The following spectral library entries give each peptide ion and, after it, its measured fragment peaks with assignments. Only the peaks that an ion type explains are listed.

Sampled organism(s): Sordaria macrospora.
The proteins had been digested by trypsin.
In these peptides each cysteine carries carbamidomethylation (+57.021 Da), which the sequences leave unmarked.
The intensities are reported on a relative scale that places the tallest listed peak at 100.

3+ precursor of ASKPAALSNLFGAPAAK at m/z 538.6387
953.543=8 b10
840.458=38 b9
823.433=5 b9-NH3
822.447=7 b9-H2O
774.451=11 y8
726.415=5 b8
708.402=7 b8-H2O
661.366=84 y7
639.382=14 b7
621.373=5 b7-H2O
554.292=5 PAALSN internal
526.299=22 b6
514.299=100 y6
508.292=4 b6-H2O
457.276=10 y5
386.240=71 y4
368.231=5 y4-H2O
353.218=8 PAAL internal
315.166=5 LSN internal
297.155=6 GAPA internal
289.187=5 y3
270.144=5 b3-NH3
240.134=22 PAA internal
218.150=13 y2
216.134=5 SK internal
202.082=9 SN internal
200.140=10 y2-H2O
169.097=11 PA internal
147.113=4 y1
141.102=5 PA-CO internal
129.102=27 y1-H2O
120.081=40 immonium F
Certainty: 0.99

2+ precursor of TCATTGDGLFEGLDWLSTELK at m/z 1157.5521
1880.901=39 y17
991.501=26 y8
876.484=56 y7
690.398=37 y6
577.314=86 y5
490.289=20 y4
434.170=21 b4
416.159=24 b4-H2O
389.236=20 y3
371.230=18 y3-H2O
333.122=64 b3
262.086=100 b2
260.197=21 y2
234.091=16 a2
Certainty: 0.99

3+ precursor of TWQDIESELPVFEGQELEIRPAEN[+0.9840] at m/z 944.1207
1728.841=16 y15
1532.736=15 y13
1385.661=19 y12
1256.608=78 y11
1199.571=18 b10
1182.548=10 b10-NH3
1102.514=27 b9
1084.496=20 b9-H2O
1071.536=45 y9
989.415=20 b8
971.405=18 b8-H2O
942.489=63 y8
829.407=69 y7
773.343=11 b6
700.365=58 y6
644.300=13 b5
587.279=100 y5
531.218=19 b4
473.238=19 PVFE internal
431.176=43 y4
344.197=12 PVF internal
288.134=25 b2
277.119=13 FE internal
260.140=16 a2
245.076=10 y2-H2O
Certainty: 0.98

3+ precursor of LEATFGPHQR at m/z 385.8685
842.426=10 y7
741.378=41 y6
594.308=73 y5
577.283=6 y5-NH3
537.289=32 y4
512.754=8 y9-H2O^2+
457.234=7 y8^2+
448.230=3 y8-H2O^2+
440.236=8 y3
421.717=11 y7^2+
412.713=4 y7-H2O^2+
371.194=22 y6^2+
303.177=12 y2
302.147=4 FGP internal
297.659=17 y5^2+
269.148=10 y4^2+
249.124=2 TF internal
243.133=15 b2
221.128=15 TF-CO internal
220.622=3 y3^2+
215.139=46 a2
201.088=6 EA internal
183.077=4 EA-H2O internal
175.119=12 y1
173.092=12 AT internal
155.081=6 GP internal
145.097=10 AT-CO internal
127.087=3 GP-CO internal
120.081=35 immonium F
110.072=4 immonium H
102.055=9 immonium E
86.097=100 immonium L/I
84.045=3 immonium E-H2O
Certainty: 0.99